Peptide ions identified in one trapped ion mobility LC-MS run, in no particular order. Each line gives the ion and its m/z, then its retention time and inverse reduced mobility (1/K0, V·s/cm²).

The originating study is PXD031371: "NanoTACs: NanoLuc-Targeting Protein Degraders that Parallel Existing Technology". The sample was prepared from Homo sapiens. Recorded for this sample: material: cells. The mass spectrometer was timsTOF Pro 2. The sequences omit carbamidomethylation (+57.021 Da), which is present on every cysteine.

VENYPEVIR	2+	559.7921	53.9	0.857
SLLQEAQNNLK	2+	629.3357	67.2	0.936
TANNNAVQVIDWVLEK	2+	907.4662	105.4	1.077
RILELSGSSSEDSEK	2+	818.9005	44.0	1.002
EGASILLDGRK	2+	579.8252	45.6	0.896
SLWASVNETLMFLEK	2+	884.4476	113.3	1.085
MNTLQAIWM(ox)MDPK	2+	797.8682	96.6	1.035
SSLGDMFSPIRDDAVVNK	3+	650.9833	87.9	0.829
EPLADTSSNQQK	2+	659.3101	14.4	0.919
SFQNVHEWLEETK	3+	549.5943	72.9	0.809
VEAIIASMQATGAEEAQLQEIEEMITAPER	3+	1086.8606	115.4	1.085
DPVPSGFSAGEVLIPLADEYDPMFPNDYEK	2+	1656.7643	114.5	1.476
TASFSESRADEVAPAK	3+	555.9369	42.5	0.828
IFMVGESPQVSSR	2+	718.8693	68.8	0.971
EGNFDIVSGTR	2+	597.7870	57.8	0.872
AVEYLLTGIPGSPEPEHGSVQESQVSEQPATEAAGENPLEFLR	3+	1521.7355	105.8	1.239
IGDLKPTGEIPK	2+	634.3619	51.3	0.951
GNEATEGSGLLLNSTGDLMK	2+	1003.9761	89.6	1.140
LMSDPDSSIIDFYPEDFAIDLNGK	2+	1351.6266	111.9	1.281
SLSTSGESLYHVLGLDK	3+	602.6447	92.4	0.866
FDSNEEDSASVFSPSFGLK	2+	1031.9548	93.4	1.149
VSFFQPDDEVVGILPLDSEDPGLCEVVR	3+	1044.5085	112.3	1.036
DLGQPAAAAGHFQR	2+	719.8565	49.5	1.047
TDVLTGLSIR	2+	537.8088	77.2	0.855
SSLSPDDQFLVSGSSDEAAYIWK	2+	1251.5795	100.6	1.299
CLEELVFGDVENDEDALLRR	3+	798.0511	105.1	0.978
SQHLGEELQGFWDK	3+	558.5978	81.2	0.794
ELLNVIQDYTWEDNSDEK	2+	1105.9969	99.3	1.188
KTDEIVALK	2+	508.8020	39.7	0.832
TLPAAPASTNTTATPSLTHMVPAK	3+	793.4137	72.9	0.954
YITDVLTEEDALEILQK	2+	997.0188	107.3	1.178
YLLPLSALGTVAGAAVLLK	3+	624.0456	115.5	0.956
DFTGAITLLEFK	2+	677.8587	107.6	0.959
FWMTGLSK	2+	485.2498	74.1	0.800
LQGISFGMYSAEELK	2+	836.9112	92.8	1.065
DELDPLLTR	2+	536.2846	77.4	0.847
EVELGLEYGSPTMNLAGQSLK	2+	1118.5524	95.9	1.171
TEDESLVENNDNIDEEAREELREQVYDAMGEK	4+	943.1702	95.5	0.983
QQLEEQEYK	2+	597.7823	35.8	0.914
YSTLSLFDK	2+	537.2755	76.2	0.856
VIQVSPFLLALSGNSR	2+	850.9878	104.5	1.050
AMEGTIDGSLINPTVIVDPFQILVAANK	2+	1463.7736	118.5	1.419